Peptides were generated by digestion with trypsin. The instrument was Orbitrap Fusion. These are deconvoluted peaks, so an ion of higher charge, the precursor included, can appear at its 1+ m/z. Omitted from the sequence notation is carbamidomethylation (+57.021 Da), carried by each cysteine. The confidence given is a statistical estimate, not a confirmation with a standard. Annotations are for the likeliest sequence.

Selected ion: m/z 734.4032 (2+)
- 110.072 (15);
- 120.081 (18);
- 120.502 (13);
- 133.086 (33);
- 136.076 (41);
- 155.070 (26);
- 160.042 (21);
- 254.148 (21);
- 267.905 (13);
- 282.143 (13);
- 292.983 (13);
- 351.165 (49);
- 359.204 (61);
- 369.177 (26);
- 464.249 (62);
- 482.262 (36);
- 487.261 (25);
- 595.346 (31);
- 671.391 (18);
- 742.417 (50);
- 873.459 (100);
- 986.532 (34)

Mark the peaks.
254.148: a3 | 282.143: b3 | 351.165: b4-H2O | 359.204: y3 | 369.177: b4 | 464.249: b5-H2O | 482.262: b5 | 487.261: y4 | 595.346: b6 | 671.391: y6 | 742.417: y7 | 873.459: y8 | 986.532: y9

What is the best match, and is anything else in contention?
(-17.03)-QAVSLLMAALQPSR [very strong]

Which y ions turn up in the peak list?
y3, y4, y6, y7, y8 and y9.

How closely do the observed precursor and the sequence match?
From the calculated m/z, 734.4030, an error of +0.2 ppm follows.